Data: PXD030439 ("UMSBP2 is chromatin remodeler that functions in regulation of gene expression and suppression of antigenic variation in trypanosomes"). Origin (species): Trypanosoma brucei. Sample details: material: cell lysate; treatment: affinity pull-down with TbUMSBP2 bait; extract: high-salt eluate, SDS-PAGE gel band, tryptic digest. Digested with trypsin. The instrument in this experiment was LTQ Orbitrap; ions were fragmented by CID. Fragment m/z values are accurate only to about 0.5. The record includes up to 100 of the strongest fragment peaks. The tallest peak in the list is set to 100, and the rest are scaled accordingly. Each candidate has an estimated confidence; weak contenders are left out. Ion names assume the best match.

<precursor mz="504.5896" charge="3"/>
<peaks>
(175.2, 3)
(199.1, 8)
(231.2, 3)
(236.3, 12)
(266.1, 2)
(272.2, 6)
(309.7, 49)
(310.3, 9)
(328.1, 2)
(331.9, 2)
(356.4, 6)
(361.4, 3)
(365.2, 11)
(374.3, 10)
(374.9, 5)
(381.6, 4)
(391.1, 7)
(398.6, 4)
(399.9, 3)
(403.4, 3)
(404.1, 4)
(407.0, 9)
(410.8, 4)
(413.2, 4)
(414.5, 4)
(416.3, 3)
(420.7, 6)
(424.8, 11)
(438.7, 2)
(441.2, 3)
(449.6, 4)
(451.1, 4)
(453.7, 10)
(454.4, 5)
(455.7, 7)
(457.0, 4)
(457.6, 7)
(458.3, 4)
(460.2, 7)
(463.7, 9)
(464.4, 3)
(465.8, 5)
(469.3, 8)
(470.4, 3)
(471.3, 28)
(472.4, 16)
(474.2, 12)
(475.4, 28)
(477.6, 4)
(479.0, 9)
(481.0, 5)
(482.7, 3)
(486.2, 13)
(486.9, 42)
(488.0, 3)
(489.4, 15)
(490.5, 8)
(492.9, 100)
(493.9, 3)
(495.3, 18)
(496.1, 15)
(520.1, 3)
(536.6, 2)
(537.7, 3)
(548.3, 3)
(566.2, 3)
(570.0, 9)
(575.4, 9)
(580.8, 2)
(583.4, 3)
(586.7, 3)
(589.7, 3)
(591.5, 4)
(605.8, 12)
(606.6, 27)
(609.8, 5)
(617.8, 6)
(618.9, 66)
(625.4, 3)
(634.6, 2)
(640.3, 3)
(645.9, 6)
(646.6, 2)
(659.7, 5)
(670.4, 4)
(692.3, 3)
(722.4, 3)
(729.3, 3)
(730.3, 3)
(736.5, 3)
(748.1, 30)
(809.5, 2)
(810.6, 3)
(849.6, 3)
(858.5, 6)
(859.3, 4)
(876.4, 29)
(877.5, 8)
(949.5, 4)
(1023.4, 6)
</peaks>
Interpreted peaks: y1 at 175.2; y4^2+ at 236.3; y5^2+ at 309.7; y6-H2O^2+ at 365.2; y3 or y6^2+ at 374.3; y7^2+ at 424.8; y4 at 471.3; b4-H2O at 474.2; y8^2+ at 475.4; b10^2+ at 570.0; y10^2+ at 575.4; y11^2+ at 618.9; b8-H2O at 876.4; b8-H2O isotope at 877.5; y8 at 949.5
Suggested sequence: QFSEATTEFPAKR
Reliability: 0.99
Calculated mass: 1510.7416 Da
Precursor mass error: +3.5 ppm
Share of listed intensity explained: 32%
Bond coverage: 8 of 12
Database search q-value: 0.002
Protein match: GMP synthase (glutamine-hydrolyzing) (Tb07.43M14.550, Q57V01)
Taxon: Trypanosoma brucei
Residues whose order the peaks leave open: Q1-F2, E4-A5, T7-E8, A11-K12